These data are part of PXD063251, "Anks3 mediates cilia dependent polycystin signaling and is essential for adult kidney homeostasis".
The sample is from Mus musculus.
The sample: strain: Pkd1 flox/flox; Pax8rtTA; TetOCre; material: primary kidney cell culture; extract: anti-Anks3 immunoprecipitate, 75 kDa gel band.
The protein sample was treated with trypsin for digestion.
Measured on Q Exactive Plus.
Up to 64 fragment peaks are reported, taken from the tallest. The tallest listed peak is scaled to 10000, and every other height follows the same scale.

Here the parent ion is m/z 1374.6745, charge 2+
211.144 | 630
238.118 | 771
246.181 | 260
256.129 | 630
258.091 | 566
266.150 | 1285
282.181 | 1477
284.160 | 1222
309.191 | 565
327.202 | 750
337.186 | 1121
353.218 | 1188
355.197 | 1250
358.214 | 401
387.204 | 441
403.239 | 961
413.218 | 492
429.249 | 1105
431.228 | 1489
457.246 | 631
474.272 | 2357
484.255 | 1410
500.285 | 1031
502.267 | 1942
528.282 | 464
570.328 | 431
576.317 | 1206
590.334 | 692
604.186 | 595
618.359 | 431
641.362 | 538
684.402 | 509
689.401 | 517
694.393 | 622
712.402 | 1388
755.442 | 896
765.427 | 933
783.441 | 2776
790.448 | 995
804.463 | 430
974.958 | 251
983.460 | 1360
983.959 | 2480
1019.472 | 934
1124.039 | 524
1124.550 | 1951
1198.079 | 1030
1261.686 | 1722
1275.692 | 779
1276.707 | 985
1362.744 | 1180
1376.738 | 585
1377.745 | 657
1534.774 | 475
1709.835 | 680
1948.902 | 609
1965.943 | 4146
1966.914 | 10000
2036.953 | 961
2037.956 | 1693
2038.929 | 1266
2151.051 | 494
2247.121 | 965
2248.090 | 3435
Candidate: APSVFPLAPC[Carbamidomethyl]C[Propionamide]GDTPSSTVTLGC[Carbamidomethyl]LVK, 40%
Neutral mass: 2747.334 Da
Explained peaks:
y2+ 246.181
y5+ 576.317
y6+ 689.401
y7+ 790.448
y12+ 1261.686
y13+ 1362.744
y15+ 1534.774
y18++ 983.460
y19+ 2036.953
y21++ 1124.039
b3+ 256.129
b4+ 355.197
b5+ 502.267
b7+ 712.402
b8+ 783.441
y18-NH3+ 1948.902
y18-NH3++ 974.958
b3-H2O+ 238.118
b4-H2O+ 337.186
b5-H2O+ 484.255
b7-H2O+ 694.393
b8-H2O+ 765.427
a4+ 327.202
a5+ 474.272
a8+ 755.442
internal-PSV-H2O 266.150
internal-PLA 282.181
internal-PSV 284.160
internal-FPL 358.214
internal-FPLA 429.249
internal-PSVF 431.228
internal-PSVFP 528.282
internal-PC[Carbamidomethyl]C[Propionamide]GD 604.186
internal-PSVFPL 641.362
y18++ iso1 983.959
y19+ iso1 2037.956